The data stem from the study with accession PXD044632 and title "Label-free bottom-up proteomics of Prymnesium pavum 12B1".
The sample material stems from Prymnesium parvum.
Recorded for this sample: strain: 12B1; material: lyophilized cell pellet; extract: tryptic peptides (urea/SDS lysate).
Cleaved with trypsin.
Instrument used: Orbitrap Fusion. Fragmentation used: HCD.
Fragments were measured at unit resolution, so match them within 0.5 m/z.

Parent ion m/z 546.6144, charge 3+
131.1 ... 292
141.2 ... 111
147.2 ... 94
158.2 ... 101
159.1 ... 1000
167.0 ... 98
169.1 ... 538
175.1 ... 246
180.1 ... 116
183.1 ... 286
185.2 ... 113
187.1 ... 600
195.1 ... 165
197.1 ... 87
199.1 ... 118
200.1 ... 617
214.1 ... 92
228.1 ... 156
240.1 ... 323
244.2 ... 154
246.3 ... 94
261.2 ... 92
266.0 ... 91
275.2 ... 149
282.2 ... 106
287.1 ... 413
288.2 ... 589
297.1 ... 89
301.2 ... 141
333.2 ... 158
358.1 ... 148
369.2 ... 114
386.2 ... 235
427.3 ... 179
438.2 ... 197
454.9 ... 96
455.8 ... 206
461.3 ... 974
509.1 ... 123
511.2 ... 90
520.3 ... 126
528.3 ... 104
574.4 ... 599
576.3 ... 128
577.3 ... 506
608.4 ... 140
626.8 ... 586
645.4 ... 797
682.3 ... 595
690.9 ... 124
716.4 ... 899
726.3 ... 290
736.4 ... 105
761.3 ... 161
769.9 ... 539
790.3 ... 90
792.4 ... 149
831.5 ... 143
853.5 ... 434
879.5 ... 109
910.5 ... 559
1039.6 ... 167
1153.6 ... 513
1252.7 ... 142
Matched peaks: {"y1": 175.1, "y3": 333.2, "y5": 461.3, "y6": 574.4, "y6^2+": 288.2, "y7": 645.4, "y8": 716.4, "y9": 853.5, "y9^2+": 427.3, "y10": 910.5, "y10^2+": 455.8, "y11": 1039.6, "y11^2+": 520.3, "y12": 1153.6, "y12^2+": 577.3, "y13": 1252.7, "y13^2+": 626.8, "y14^2+": 690.9, "y15^2+": 726.3, "y16^2+": 769.9, "b2": 187.1, "b4": 386.2, "y2-H2O": 214.1, "b2-H2O": 169.1, "b3-H2O": 240.1, "b4-NH3": 369.2, "a2": 159.1}
Proposed sequence: VSAQVNEGHAAIGATGR - high, 99%
Modified residues: none | Elemental formula: C67H112N24O24 | Monoisotopic mass: 1636.8281 Da | Precursor mass error: -4.1 ppm | Backbone bonds with an ion: 14 of 16 | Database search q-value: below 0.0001 | Precursor neutral mass: 1636.821 Da | Order taken from the database: G13-A14, T15-G16